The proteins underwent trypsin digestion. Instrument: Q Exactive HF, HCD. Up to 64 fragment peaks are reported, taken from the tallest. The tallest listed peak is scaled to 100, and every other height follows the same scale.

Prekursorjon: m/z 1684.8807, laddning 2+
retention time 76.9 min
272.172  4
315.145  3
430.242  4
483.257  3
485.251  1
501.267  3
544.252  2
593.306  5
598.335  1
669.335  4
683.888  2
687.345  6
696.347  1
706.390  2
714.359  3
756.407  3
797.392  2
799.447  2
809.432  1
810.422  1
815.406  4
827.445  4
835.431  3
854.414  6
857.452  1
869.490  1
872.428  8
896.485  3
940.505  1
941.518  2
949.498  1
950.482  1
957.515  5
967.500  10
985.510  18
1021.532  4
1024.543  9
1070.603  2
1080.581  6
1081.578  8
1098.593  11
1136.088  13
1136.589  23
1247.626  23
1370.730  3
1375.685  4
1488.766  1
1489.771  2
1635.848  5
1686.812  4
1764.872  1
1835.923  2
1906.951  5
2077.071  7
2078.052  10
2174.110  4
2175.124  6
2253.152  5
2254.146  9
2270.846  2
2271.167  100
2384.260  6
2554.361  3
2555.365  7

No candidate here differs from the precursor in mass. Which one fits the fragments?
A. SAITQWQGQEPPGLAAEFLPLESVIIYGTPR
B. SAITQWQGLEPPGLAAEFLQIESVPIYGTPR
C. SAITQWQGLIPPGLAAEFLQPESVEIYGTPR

C: SAITQWQGLIPPGLAAEFLQPESVEIYGTPR.

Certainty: confident, 99%
Peak identities:
- 272.17: y2 +PR
- 430.24: y4 +GT
- 593.31: y5 +Y
- 706.39: y6 +I
- 835.43: y7 +E
- 1021.53: y9 +SV
- 1247.63: y11 +PE
- 1375.69: y12 +Q
- 1488.77: y13 +L
- 1635.85: y14 +F
- 1764.87: y15 +E
- 1835.92: y16 +A
- 1906.95: y17 +A
- 2077.07: y19 +GL
- 2174.11: y20 +P
- 2271.17: y21 +P
- 1136.09: y21 2+
- 2384.26: y22 +I
- 2554.36: y24 +GL
- 501.27: b5
- 687.35: b6 +W
- 815.41: b7 +Q
- 872.43: b8 +G
- 985.51: b9 +L
- 1098.59: b10 +I
- 2253.15: y21-H2O
- 2254.15: y21-NH3
- 1489.77: y27-H2O 2+
- 483.26: b5-H2O
- 669.34: b6-H2O
- 797.39: b7-H2O
- 854.41: b8-H2O
- 967.50: b9-H2O
- 1080.58: b10-H2O
- 1081.58: b10-NH3
- 957.52: a9
- 1070.60: a10
- 315.15: internal QW
- 485.25: internal WQGL
- 544.25: internal TQWQ
- 1136.59: y21 2+ 13C
- 2175.12: y20 13C
- 2555.37: y24 13C